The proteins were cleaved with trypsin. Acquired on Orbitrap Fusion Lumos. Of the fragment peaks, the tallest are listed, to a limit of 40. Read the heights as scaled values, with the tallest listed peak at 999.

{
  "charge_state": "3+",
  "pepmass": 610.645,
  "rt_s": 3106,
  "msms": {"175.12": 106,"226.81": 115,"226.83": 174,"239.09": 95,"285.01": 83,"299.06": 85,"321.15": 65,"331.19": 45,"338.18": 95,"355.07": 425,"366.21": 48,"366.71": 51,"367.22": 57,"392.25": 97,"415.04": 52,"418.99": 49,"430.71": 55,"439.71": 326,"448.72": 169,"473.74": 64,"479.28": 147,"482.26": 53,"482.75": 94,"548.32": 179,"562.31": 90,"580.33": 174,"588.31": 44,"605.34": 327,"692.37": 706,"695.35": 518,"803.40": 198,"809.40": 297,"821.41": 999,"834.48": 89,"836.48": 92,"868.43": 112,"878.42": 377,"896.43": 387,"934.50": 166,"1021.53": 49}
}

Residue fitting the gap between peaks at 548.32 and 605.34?
Spacing 57.02 -> glycine (G), residue mass 57.02.

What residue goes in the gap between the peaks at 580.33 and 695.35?
A difference of 115.02 is observed; it matches aspartate (D), residue mass 115.03.

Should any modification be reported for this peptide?
Yes, the peptide is modified: a TMTpro tag on the N-terminus.

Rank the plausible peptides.
[+304.2071]-SSTDNSIESGPLYR
Match probability: 99%
Next best: none found

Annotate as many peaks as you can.
175.12 → y1
321.15 → y2-17
338.18 → y2
392.25 → b1
479.28 → b2
548.32 → y4
562.31 → b3-18
580.33 → b3
588.31 → y5-17
605.34 → y5
692.37 → y6
695.35 → b4
803.40 → y7-18
809.40 → b5
821.41 → y7
868.43 → a6
878.42 → b6-18
896.43 → b6
934.50 → y8
1021.53 → y9

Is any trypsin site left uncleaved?
Missed cleavages: none.

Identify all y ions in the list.
y1, y2, y4, y5, y6, y7, y8 and y9.

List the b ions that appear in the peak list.
b1, b2, b3, b4, b5 and b6.